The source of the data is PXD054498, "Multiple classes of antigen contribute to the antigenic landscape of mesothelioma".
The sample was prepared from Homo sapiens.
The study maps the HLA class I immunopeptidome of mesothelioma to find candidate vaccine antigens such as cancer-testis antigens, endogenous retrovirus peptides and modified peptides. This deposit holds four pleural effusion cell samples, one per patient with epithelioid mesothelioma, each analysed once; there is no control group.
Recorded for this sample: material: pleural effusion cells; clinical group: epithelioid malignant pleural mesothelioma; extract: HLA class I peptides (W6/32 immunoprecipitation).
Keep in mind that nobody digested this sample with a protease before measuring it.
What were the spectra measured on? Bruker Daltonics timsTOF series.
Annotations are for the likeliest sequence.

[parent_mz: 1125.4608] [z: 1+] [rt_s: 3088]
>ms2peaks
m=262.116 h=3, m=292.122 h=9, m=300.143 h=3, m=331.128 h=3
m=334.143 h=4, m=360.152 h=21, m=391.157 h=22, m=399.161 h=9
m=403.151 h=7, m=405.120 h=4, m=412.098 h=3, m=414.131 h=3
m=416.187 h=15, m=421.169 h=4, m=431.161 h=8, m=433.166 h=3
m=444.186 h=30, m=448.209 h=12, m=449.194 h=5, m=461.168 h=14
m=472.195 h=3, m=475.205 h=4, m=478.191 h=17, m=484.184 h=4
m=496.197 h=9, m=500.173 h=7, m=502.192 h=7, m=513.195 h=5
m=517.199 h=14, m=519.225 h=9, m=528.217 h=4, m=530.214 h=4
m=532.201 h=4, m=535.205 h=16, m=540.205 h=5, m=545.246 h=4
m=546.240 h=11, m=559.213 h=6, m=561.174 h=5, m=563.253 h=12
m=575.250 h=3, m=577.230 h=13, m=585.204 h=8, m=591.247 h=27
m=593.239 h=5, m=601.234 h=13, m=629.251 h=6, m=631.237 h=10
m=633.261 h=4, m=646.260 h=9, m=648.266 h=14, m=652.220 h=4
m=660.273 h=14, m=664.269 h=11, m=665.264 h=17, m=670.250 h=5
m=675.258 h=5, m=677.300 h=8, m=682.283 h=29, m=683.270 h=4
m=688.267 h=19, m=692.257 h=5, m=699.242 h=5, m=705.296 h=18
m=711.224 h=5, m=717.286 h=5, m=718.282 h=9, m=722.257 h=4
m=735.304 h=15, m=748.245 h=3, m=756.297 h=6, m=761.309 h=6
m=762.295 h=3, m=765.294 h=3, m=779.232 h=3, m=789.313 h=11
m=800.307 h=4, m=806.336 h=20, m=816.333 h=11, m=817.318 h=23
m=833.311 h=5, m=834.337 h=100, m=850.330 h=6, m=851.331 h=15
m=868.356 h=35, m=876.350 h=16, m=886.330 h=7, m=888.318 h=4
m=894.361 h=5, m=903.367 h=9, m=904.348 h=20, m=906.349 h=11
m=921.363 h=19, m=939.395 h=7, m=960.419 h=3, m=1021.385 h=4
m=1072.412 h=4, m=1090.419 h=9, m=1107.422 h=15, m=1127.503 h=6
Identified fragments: {"292.122": "y2 +SW", "421.169": "y3 +E", "535.205": "y4 +N", "682.283": "y5 +F", "868.356": "y6 +W", "939.395": "y7 +A", "444.186": "b4", "591.247": "b5 +F", "705.296": "b6 +N", "834.337": "b7 +E", "921.363": "b8 +S", "517.199": "y4-H2O", "664.269": "y5-H2O", "665.264": "y5-NH3", "851.331": "y6-NH3", "688.267": "b6-NH3", "816.333": "b7-H2O", "817.318": "b7-NH3", "903.367": "b8-H2O", "904.348": "b8-NH3", "416.187": "a4", "563.253": "a5", "677.300": "a6", "806.336": "a7", "262.116": "int FN", "331.128": "int NES", "391.157": "int FNE", "478.191": "int FNES", "519.225": "int AWFN", "577.230": "int WFNE"}
First choice: DAAWFNESW - 0.99
PTMs: none
Molecular formula: C53H64N12O16
Calculated monoisotopic mass: 1124.4563 Da
Error: -2.5 ppm
Backbone bonds with an ion: 7 of 8
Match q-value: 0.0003
Organism: Homo sapiens
Order not fixed by the main ion series: D1-A2